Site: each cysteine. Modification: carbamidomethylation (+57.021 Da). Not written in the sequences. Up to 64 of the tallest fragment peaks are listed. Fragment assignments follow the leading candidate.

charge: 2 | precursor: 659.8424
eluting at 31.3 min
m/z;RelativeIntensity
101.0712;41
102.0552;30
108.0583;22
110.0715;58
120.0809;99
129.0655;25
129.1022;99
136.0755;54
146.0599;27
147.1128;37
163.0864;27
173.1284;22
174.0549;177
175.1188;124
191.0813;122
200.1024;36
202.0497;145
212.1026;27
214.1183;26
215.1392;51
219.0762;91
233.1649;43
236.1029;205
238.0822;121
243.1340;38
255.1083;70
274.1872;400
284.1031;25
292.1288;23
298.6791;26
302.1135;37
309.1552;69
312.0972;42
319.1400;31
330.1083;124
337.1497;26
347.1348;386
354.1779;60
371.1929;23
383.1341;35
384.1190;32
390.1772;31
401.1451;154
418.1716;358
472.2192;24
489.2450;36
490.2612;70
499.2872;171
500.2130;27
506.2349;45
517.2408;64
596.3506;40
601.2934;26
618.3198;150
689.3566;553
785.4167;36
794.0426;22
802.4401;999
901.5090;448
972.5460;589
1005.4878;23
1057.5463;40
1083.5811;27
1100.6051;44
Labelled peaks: 101.0712 immonium Q, 175.1188 y1, 191.0813 a1, 200.1024 internal-QA, 274.1872 y2, 319.1400 a2, 330.1083 b2-NH3, 347.1348 b2, 390.1772 a3, 401.1451 b3-NH3, 418.1716 b3, 489.2450 a4, 490.2612 y4, 500.2130 b4-NH3, 517.2408 b4, 601.2934 y5-NH3, 618.3198 y5, 689.3566 y6, 785.4167 y7-NH3, 802.4401 y7, 901.5090 y8, 972.5460 y9, 1083.5811 y10-NH3, 1100.6051 y10
Plausible peptides:
1. W(diox)QAVLAQTDVR: 90%
PTMs: dioxidation on W1
Theoretical neutral mass: 1317.6677 Da
Mass error: +1.9 ppm
Share of listed intensity explained: 68%
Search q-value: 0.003
Organism: Homo sapiens
Neutral mass: 1317.670 Da
Residues whose order the peaks leave open: T8-D9

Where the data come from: Species: Homo sapiens. Conditions of this sample: material: right atrium biopsy; clinical group: mitral valve regurgitation; fraction: 8. Protease for the digest: trypsin. The instrument in this experiment was Q Exactive; ions were fragmented by HCD.